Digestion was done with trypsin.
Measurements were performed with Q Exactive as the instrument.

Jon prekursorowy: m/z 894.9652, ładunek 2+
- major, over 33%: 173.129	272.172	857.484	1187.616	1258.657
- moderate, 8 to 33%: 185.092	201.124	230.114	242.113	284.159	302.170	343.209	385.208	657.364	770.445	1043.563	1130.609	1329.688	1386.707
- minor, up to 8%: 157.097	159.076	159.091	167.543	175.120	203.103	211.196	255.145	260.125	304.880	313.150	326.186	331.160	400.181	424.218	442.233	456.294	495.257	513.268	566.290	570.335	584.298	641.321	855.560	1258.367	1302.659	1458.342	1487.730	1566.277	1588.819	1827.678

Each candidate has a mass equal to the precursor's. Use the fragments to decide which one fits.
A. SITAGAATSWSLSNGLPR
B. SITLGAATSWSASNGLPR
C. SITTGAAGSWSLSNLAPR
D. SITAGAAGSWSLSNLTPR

SITTGAAGSWSLSNLAPR, listed as C.

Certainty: confident, 99%
Fragment matches: 175.120 [y1 +R]; 272.172 [y2 +P]; 343.209 [y3 +A]; 456.294 [y4 +L]; 570.335 [y5 +N]; 657.364 [y6 +S]; 770.445 [y7 +L]; 857.484 [y8 +S]; 1043.563 [y9 +W]; 1130.609 [y10 +S]; 1187.616 [y11 +G]; 1258.657 [y12 +A]; 1329.688 [y13 +A]; 1386.707 [y14 +G]; 1588.819 [y16 +TT]; 201.124 [b2 +SI]; 302.170 [b3 +T]; 255.145 [y2-NH3]; 326.186 [y3-NH3]; 284.159 [b3-H2O]; 385.208 [b4-H2O]; 442.233 [b5-H2O]; 513.268 [b6-H2O]; 584.298 [b7-H2O]; 641.321 [b8-H2O]; 173.129 [a2]; 159.076 [TG internal]; 185.092 [TT-H2O internal]; 203.103 [TT internal]; 230.114 [TGA internal]; 242.113 [TTG-H2O internal]; 260.125 [TTG internal]; 331.160 [TTGA internal]; 159.091 [immonium W]